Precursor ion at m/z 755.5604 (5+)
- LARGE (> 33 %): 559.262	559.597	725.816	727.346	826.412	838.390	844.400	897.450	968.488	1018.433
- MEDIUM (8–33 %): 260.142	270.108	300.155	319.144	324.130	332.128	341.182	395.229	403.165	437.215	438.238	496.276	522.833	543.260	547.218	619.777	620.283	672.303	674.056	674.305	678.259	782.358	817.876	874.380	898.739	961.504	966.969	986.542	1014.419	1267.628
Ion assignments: 395.229 [y3], 496.276 [y4], 727.346 [y6], 826.412 [y7], 897.450 [y8], 968.488 [y9], 1267.628 [y12], 966.969 [y17^2], 844.400 [y23^3], 547.218 [b6], 678.259 [b7], 1018.433 [b10], 260.142 [MK internal], 270.108 [PDG internal], 300.155 [VEA internal], 324.130 [HAD internal], 332.128 [CVE internal], 341.182 [KPD internal], 403.165 [CVEA internal], 437.215 [DIHA internal], 438.238 [KPDP internal]
Proposed peptide: GSCVEAMKPDPKPDGLSEHYDIHADIAAVCQTFTK, 0.90
Chemical formula: C163H253N43O54S3
Monoisotopic mass: 3772.7535 Da
Precursor error: +3.2 ppm
Backbone bonds with an ion: 12 of 34
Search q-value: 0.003
Observed mass: 3772.766 Da

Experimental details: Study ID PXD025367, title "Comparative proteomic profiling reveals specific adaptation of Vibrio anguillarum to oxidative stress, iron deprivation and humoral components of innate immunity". The study examines how the fish pathogen Vibrio anguillarum adapts its proteome to conditions mimicking vibriosis: growth phase, oxidative stress, iron limitation and exposure to salmon serum (complement). Cell pellets and secretomes were profiled by label-free proteomics. Digested with trypsin. Spectra from Q Exactive, fragmentation method HCD.